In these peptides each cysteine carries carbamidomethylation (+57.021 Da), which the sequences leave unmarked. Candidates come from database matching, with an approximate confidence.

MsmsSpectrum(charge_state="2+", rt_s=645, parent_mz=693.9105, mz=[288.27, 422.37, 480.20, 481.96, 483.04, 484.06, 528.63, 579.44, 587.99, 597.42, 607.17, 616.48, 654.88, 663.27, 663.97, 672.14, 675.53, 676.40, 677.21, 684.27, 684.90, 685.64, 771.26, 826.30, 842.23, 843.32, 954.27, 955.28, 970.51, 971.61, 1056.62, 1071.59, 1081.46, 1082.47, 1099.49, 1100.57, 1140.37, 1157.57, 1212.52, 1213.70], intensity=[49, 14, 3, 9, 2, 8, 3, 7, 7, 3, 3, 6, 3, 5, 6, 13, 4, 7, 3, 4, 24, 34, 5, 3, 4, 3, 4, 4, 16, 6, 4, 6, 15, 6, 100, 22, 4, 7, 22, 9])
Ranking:
* IVTTEARAKEIR, 99%
Molecular formula: C59H107N19O19
Calculated mass: 1385.7991 Da
Error: +5.3 ppm
Bonds covered: 7 of 11
Source protein: Large ribosomal subunit protein bL17 (rplQ, A0A2T5IP66)
Protein's organism: Trichococcus patagoniensis
Precursor neutral mass: 1385.806 Da
Labelled peaks:
mz,ion
288.27,y2 +IR
616.48,y5 +AKE
422.37,y7(2+) +AR
587.99,y10(2+) +TTE
771.26,b7
842.23,b8 +A
970.51,b9 +K
1099.49,b10 +E
1212.52,b11 +I
826.30,y7-NH3
1056.62,y9-NH3
1157.57,y10-NH3
597.42,b6-H2O
1081.46,b10-H2O
1071.59,a10
684.90,parent-H2O(2+)
685.64,parent-NH3(2+)
971.61,b9 13C
1100.57,b10 13C
1213.70,b11 13C

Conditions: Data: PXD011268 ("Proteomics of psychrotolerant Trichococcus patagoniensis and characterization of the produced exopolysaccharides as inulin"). Species sampled: Trichococcus patagoniensis. Sample conditions: strain: DSM 18806T; material: cells; treatment: growth at 0 °C; extract: French press lysate, in-gel tryptic digest; fraction: gel slice d. Digestion: trypsin. The fragmentation method was CID, and the measurements were made on LTQ Orbitrap. Fragments were measured at unit resolution, so match them within 0.5 m/z.